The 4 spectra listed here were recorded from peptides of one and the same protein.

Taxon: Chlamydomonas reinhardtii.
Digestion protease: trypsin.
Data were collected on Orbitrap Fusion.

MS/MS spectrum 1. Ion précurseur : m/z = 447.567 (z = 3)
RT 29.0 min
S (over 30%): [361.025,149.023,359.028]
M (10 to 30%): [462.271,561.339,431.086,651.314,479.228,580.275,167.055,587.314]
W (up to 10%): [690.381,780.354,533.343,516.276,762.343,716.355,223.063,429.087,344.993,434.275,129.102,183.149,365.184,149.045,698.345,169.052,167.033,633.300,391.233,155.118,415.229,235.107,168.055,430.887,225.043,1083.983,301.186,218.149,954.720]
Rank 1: KVYAVEATNM(ox)AK
Confidence in the match: confident
Fragment ions:
  129.102 y1-H2O
  218.149 y2
  301.186 y3-CH4SO
  365.184 y3
  391.233 b3
  415.229 y4-CH4SO
  434.275 a4
  462.271 b4
  479.228 y4
  516.276 y5-CH4SO
  533.343 a5
  561.339 b5
  580.275 y5
  587.314 y6-CH4SO
  633.300 y6-H2O
  651.314 y6
  690.381 b6
  716.355 y7-CH4SO
  762.343 y7-H2O
  780.354 y7

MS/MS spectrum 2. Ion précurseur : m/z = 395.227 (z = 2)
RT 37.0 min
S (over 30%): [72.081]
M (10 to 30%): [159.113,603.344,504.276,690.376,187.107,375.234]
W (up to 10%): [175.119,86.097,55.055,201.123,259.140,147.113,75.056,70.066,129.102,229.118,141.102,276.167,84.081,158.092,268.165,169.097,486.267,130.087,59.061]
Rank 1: VSVEVTR
Confidence in the match: confident
Fragment ions:
  72.081 immonium V
  158.092 y1-NH3
  159.113 a2
  169.097 b2-H2O
  175.119 y1
  187.107 b2
  201.123 internal VT
  229.118 internal VE
  259.140 y2-NH3
  268.165 b3-H2O
  276.167 y2
  375.234 y3
  486.267 y4-H2O
  504.276 y4
  603.344 y5
  690.376 y6

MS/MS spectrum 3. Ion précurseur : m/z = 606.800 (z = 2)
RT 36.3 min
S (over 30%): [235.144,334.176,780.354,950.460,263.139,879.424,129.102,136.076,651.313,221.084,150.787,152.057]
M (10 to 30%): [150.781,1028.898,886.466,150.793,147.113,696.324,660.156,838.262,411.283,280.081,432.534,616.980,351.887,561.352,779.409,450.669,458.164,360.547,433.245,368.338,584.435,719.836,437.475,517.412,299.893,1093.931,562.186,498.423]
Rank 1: VYAVEATNM(ox)AK
Confidence in the match: confident
Fragment ions:
  129.102 y1-H2O
  136.076 immonium Y
  147.113 y1
  235.144 a2
  263.139 b2
  334.176 b3
  433.245 b4
  651.313 y6
  780.354 y7
  879.424 y8
  886.466 y9-CH4SO
  950.460 y9

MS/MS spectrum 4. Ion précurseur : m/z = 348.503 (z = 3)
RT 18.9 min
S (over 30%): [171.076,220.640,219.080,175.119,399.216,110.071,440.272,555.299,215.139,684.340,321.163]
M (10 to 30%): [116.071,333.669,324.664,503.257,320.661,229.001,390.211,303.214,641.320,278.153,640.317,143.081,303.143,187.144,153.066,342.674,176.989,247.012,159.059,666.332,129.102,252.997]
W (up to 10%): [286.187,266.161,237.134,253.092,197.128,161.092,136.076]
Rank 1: DMLEDHKR
Confidence in the match: confident
Fragment ions:
  110.071 immonium H
  175.119 y1
  219.080 a2
  220.640 y3²⁺
  253.092 internal DH
  266.161 internal HK
  278.153 y4²⁺
  286.187 y2-NH3
  303.214 y2
  333.669 y5-H2O²⁺
  342.674 y5²⁺
  390.211 y6-H2O²⁺
  399.216 y6²⁺
  440.272 y3
  555.299 y4
  666.332 y5-H2O
  684.340 y5

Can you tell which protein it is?
Protein arginine N-methyltransferase domain-containing protein (CHLRE_12g558100v5, A8JGX5).

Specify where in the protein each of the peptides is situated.
DMLEDHKR (39-46), KVYAVEATNMAK (87-98), VYAVEATNMAK (88-98), VSVEVTR (335-341).

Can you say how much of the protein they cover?
Of the 378 residues in the protein, the peptides cover 27, or 7%.